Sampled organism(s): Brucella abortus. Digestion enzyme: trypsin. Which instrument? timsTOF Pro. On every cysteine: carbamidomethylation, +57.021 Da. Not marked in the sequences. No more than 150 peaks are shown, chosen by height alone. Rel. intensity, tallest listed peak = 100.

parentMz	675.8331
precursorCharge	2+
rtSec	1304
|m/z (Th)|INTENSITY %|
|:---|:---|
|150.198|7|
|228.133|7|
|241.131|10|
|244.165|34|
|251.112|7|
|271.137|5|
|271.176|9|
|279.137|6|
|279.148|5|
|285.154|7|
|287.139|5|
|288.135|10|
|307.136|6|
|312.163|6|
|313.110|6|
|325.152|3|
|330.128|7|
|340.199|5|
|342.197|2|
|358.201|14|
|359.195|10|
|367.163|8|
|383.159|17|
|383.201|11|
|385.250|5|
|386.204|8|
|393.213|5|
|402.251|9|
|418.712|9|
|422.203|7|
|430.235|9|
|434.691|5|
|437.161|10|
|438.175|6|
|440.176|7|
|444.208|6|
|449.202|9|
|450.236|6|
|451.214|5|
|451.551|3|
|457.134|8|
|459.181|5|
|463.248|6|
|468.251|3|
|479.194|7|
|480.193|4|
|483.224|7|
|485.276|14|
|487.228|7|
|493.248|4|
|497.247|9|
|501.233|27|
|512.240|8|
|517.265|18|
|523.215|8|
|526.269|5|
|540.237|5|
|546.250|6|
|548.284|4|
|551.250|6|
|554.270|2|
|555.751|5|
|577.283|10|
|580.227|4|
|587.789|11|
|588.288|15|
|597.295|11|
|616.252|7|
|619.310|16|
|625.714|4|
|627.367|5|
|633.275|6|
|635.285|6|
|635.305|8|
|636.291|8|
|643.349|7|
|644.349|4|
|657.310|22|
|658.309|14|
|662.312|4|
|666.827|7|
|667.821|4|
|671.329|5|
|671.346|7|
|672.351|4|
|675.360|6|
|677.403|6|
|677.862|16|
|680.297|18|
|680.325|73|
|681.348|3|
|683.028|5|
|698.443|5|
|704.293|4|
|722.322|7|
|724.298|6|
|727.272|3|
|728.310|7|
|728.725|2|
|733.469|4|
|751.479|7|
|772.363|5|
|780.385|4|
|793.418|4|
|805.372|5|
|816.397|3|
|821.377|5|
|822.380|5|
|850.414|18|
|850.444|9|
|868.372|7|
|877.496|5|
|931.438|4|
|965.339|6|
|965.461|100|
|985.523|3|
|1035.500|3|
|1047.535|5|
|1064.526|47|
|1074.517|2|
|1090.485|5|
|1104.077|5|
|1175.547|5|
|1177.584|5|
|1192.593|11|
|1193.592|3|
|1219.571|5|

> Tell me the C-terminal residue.
K (lysine).

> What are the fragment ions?
- y2+, 244.165
- y3+, 359.195
- y4+, 430.235
- y5+, 517.265
- y6+, 680.325
- y7+, 793.418
- y8+, 850.444
- y9+, 965.461
- y9++, 483.224
- y10+, 1064.526
- y11+, 1192.593
- b3+, 287.139
- b4+, 386.204
- b5+, 501.233
- b7+, 671.329
- y6-H2O+, 662.312
- y11-NH3+, 1175.547
- y11-H2O++, 587.789
- y11-NH3++, 588.288
- b6-H2O+, 540.237
- b8-H2O+, 816.397
- b11-NH3+, 1090.485
- p-H2O++, 666.827
- internal QV, 228.133
- internal TQVD, 444.208
- internal DGIY, 449.202
- y11+ isotope, 1193.592

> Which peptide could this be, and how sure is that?
- GTQVDGIYSADPK, very strong

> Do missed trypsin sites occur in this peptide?
None present.